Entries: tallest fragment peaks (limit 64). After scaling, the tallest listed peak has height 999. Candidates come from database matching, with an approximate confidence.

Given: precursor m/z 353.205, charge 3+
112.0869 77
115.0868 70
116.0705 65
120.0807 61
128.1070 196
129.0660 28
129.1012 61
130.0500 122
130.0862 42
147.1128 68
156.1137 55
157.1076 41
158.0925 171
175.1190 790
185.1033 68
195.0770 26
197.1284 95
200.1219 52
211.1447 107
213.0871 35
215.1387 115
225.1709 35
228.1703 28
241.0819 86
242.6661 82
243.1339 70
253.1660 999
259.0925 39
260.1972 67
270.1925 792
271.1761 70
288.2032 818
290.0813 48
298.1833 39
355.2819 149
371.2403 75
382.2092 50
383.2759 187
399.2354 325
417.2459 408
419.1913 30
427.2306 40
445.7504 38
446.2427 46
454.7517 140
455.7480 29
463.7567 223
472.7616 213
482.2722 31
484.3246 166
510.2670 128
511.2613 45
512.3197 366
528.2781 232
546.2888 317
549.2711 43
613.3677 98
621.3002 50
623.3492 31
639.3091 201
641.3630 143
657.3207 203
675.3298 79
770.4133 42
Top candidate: LRIEEEIR (99%)
Mods: none
Monoisotopic mass: 1056.5928 Da
Bond coverage: 7 of 7
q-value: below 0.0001
Protein's organism: Homo sapiens
Order not shown by the fragments: none
Explained peaks:
| m/z | ion |
|---|---|
| 112.0869 | imm R-NH3 |
| 157.1076 | y1-H2O |
| 158.0925 | y1-NH3 |
| 175.1190 | y1 |
| 200.1219 | y3-H2O^2+ |
| 215.1387 | int IE-CO |
| 241.0819 | int EE-H2O |
| 243.1339 | int IE |
| 253.1660 | b2-NH3 |
| 259.0925 | int EE |
| 270.1925 | b2 |
| 271.1761 | y2-NH3 |
| 288.2032 | y2 |
| 355.2819 | a3 |
| 383.2759 | b3 |
| 399.2354 | y3-H2O |
| 417.2459 | y3 |
| 463.7567 | y7-H2O^2+ |
| 472.7616 | y7^2+ |
| 484.3246 | a4 |
| 512.3197 | b4 |
| 528.2781 | y4-H2O |
| 546.2888 | y4 |
| 613.3677 | a5 |
| 623.3492 | b5-H2O |
| 641.3630 | b5 |
| 657.3207 | y5-H2O |
| 675.3298 | y5 |

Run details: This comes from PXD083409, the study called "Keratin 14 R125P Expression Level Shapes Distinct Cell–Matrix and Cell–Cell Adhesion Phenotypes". The sample derives from Homo sapiens. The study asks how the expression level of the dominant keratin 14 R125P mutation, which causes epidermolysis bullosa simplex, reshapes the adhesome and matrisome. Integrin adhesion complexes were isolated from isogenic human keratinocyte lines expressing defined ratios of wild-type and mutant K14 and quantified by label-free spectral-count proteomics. Proteolysis was carried out with trypsin. Instrument for these spectra: Q Exactive HF.